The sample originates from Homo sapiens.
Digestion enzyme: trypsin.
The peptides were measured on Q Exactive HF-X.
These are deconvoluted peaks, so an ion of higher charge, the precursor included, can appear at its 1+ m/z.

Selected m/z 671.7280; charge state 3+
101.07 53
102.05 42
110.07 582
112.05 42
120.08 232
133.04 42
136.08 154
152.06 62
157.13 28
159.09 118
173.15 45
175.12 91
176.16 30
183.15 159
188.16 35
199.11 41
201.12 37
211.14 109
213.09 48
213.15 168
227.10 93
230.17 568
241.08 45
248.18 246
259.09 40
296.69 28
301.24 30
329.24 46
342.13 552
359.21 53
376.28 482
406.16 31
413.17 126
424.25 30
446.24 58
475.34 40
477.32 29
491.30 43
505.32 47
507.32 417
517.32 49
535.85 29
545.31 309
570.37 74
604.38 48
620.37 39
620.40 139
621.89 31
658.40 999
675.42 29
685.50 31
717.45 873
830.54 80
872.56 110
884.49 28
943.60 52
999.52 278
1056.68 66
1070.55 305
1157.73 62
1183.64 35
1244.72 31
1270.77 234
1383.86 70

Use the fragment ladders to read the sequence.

A precursor at m/z 671.7280 with charge 3+ means a neutral mass of 2012.162 Da.

y ladder, starting at 19.018 for water plus a proton, read from the C-terminus:
y1 376.28: +357.26 = K(+229.16)
y2 507.32: +131.04 = M
y3 620.40: +113.08 = L/I
y4 717.45: +97.05 = P
y5 830.54: +113.09 = L/I
MH+ minus the last y ion: 1182.63 = a gap, not read here

b series, N-terminal residue first, counted from a proton (1.007):
b1 359.21: +358.20 = E with the terminal +229.16
b2 446.24: +87.03 = S
b3 545.31: +99.07 = V
b4 658.40: +113.09 = L/I
b6 884.49: +226.09 = a mass that would fit E + P
b7 999.52: +115.03 = D
b8 1070.55: +71.03 = A
b9 1183.64: +113.09 = L/I

Reading, N- to C-terminus: (tmt)-ESVL{226.09}DALLPLMK(tmt) (unresolved stretches are given as masses). L stands for leucine or isoleucine, which have the same mass.

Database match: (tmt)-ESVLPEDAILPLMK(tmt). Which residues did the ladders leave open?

The gap of 226.09 is PE, calculated 226.095.
Peptide mass: 2012.163 Da (calculated).

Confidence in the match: 99%
What each peak is:
102.05 → E immonium
183.15 → LP-28 internal
199.11 → PE-28 internal
211.14 → LP internal
227.10 → PE internal
230.17 → tag ion
342.13 → PED internal
359.21 → b1
376.28 → y1
413.17 → PEDA internal
446.24 → b2
507.32 → y2
517.32 → a3
545.31 → b3
620.40 → y3
658.40 → b4
717.45 → y4
830.54 → y5
884.49 → b6
999.52 → b7
1070.55 → b8
1183.64 → b9